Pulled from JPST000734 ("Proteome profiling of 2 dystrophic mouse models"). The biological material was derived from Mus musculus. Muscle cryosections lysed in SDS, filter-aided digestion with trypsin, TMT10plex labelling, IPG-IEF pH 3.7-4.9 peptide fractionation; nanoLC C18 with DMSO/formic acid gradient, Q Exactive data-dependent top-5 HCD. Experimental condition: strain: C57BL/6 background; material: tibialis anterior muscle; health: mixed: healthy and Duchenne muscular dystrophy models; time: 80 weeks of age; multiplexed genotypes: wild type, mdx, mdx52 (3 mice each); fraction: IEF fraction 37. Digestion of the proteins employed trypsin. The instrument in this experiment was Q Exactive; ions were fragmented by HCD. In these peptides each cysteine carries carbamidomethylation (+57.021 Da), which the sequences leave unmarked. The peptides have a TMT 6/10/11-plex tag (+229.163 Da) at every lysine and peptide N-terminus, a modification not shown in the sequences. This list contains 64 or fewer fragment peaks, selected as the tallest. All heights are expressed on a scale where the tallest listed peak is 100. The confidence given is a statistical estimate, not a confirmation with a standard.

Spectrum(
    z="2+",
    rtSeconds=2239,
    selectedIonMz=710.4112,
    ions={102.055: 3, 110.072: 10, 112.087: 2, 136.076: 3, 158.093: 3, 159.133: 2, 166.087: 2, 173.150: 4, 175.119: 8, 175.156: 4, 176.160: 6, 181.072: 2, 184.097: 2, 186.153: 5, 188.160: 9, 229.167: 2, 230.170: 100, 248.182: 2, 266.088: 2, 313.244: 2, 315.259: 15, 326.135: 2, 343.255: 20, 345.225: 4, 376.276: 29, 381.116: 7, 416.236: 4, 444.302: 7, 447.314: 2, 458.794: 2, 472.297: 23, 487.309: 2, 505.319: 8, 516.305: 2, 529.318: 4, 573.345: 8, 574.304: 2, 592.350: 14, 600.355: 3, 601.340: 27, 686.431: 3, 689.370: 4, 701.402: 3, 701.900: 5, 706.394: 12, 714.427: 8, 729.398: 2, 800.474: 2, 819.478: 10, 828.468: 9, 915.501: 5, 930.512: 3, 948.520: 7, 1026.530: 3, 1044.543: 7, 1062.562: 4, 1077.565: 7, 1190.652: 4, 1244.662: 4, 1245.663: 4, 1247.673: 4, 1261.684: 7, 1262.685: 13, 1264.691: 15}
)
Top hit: LEELNSEK [confident, 99%]
PTMs: only the fixed ones
Molecular formula: C56[13C]8H108N12[15N]2O21
Monoisotopic mass: 1418.8023 Da
Error: +3.9 ppm
Bond coverage: 7 of 7
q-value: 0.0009
Protein's organism: Mus musculus
Annotation: 376.28 (y1), 505.32 (y2), 592.35 (y3), 706.39 (y4), 819.48 (y5), 948.52 (y6), 1077.57 (y7), 343.26 (b1), 472.30 (b2), 601.34 (b3), 714.43 (b4), 828.47 (b5), 915.50 (b6), 1044.54 (b7), 487.31 (y2-H2O), 689.37 (y4-NH3), 930.51 (y6-H2O), 1026.53 (b7-H2O), 315.26 (a1), 444.30 (a2), 573.35 (a3), 686.43 (a4), 800.47 (a5), 701.40 (precursor-H2O++), 701.90 (precursor-NH3++), 102.06 (imm. E), 230.17 (intact tag)